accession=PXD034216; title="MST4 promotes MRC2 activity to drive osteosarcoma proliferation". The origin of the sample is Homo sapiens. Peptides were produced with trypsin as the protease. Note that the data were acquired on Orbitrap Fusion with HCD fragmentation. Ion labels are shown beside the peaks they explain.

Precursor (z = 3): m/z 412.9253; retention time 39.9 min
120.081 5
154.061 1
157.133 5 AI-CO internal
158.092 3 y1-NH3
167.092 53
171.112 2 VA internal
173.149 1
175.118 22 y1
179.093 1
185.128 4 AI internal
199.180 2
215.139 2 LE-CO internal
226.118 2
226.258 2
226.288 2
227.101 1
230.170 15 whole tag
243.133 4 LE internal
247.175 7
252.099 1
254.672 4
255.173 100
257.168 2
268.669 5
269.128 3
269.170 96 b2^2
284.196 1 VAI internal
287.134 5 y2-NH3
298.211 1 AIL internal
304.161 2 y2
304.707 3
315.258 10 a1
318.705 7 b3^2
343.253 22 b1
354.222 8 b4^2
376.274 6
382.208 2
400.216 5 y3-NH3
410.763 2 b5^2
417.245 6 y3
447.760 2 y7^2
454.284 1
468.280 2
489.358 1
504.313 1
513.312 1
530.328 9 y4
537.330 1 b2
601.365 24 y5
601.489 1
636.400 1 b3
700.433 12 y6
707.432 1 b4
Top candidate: (tmt)-LH(cam)VAILER, 90%
Formula: C53[13C]4H98N15[15N]O14; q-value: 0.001; Observed mass: 1235.754 Da; Stretches of unproven order: none